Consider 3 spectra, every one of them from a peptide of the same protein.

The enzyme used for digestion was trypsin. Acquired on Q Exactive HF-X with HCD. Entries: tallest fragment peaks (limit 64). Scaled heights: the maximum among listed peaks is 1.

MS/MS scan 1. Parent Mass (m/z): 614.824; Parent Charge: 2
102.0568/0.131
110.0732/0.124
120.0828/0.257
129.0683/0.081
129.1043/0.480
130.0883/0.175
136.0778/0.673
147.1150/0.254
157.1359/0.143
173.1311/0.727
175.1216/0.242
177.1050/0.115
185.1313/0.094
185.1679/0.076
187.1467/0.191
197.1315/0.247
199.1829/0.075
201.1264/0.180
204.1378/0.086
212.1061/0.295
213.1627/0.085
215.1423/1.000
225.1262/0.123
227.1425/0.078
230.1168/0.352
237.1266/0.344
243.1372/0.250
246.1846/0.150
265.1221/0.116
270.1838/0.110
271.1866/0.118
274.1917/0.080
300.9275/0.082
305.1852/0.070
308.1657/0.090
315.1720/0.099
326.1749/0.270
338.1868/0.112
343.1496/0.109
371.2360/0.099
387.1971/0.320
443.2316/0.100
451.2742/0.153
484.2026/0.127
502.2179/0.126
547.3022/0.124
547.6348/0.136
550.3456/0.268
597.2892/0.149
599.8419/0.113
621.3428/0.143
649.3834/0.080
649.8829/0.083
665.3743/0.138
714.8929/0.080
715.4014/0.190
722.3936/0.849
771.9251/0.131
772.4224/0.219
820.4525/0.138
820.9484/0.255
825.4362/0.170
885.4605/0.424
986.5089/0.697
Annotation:
ion	m/z
y1	175.1216
y2	338.1868
y3	451.2742
y4	550.3456
y5	665.3743
y6	722.3936
y7	885.4605
y7^2	443.2316
y8	986.5089
b2	243.1372
b2-H2O	225.1262
b3-H2O	326.1749
a1	102.0568
a2	215.1423
imm. Y	136.0778
Candidate peptides: {"EITYGDVIYR": "99%"}

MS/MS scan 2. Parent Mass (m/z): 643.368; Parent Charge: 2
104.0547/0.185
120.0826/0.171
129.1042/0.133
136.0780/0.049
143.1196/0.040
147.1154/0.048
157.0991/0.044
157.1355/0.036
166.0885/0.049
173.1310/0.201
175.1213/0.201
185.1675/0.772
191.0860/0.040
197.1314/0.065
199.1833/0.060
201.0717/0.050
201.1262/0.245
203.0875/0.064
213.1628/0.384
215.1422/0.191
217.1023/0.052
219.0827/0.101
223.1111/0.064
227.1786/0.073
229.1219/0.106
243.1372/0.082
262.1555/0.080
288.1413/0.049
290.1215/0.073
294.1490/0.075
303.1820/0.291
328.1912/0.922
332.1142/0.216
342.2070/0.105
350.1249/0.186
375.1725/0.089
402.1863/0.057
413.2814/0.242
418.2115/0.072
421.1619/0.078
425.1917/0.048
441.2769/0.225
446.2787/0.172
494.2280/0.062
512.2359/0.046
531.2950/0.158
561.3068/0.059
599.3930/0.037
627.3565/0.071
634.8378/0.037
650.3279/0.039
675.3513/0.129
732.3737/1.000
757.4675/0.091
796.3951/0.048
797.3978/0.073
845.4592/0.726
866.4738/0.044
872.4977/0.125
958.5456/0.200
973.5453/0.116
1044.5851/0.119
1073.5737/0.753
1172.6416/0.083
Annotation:
ion	m/z
y1	175.1213
y2	262.1555
y4	446.2787
y5	561.3068
y6	675.3513
y7	732.3737
y8	845.4592
y9	958.5456
y10	1073.5737
y11	1172.6416
b2	213.1628
b3	328.1912
b4	441.2769
a2	185.1675
a4	413.2814
int(IS-CO)	173.1310
int(IL-CO)	199.1833
int(IS)	201.1262
int(IL)	227.1786
int(DI)	229.1219
int(DIL)	342.2070
Candidate peptides: {"IVDILGNDAISR": "99%"}

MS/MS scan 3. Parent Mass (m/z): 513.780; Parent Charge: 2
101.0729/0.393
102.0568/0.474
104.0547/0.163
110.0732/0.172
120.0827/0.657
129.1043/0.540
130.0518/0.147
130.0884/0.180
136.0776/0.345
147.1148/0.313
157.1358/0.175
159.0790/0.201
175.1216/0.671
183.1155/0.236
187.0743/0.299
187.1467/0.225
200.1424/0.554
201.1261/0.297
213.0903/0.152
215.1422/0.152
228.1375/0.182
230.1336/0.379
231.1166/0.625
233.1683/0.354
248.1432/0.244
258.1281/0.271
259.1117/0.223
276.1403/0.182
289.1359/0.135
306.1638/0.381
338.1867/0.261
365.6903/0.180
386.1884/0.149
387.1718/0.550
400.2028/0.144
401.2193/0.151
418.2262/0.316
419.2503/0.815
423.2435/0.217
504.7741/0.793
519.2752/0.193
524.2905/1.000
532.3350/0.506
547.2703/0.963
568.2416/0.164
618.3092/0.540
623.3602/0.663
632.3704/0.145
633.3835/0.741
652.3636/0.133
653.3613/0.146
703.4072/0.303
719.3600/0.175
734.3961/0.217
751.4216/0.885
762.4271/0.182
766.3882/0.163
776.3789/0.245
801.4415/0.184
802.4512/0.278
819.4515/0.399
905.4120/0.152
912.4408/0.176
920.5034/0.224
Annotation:
ion	m/z
y1	175.1216
y3	423.2435
y4	524.2905
y5	623.3602
y6	751.4216
b2	276.1403
y6-NH3	734.3961
b2-H2O	258.1281
b2-NH3	259.1117
b3-H2O	386.1884
b3-NH3	387.1718
a1	101.0729
a2	248.1432
precursor-H2O^2	504.7741
imm. F	120.0827
Candidate peptides: {"QFQVTTFR": "99%"}
Looks chimeric with: RFNEATGETLLMR (3+), giving y2 306.1638, b3 418.2262, y3 419.2503, y4 532.3350, b4 547.2703, b5 618.3092, y5 633.3835, b6 719.3600, y6 762.4271, b7 776.3789, y7 819.4515, y8 920.5034

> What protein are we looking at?
ATP-dependent RecD2 DNA helicase (recD2, A0A1D2LFR3, Brochothrix thermosphacta).

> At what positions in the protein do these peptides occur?
QFQVTTFR (82-89), IVDILGNDAISR (119-130), EITYGDVIYR (612-621).

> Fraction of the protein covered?
30 of 792 residues, which is 4%.